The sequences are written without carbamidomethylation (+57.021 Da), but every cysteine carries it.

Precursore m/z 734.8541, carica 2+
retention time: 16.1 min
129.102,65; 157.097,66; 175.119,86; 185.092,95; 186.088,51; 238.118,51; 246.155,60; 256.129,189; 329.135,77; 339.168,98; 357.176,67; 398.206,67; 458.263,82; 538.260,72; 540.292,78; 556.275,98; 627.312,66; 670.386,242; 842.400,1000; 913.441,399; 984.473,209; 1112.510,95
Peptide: SPATQAAPPSDAEAR
Certainty: 99%
Elemental formula: C60H97N19O24; Precursor mass error: -1.2 ppm; Cleavages seen: 8 of 14; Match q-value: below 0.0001; Protein: Uncharacterized protein (MXAN_6761, Q1CXJ5); Protein positions: 41-55; Precursor neutral mass: 1467.694 Da; Order not shown by the fragments: S1-P2, P8-E13
Matched peaks:
a2+	157.10
y1+	175.12
b2+	185.09
b3-H2O+	238.12
y2+	246.16
b3+	256.13
b4-H2O+	339.17
b4+	357.18
internal PATQ	398.21
b6-H2O+	538.26
b6+	556.28
b7+	627.31
y8+	842.40
y9+	913.44
y10+	984.47

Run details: The sample material stems from Myxococcus xanthus DK 1622. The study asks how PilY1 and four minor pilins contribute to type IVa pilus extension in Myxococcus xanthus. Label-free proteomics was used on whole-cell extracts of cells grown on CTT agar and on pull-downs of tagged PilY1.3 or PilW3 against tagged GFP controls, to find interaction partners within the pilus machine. The sample: strain: DK1622 derivative. The digestion used trypsin. The mass spectrometer used for acquisition was Q Exactive.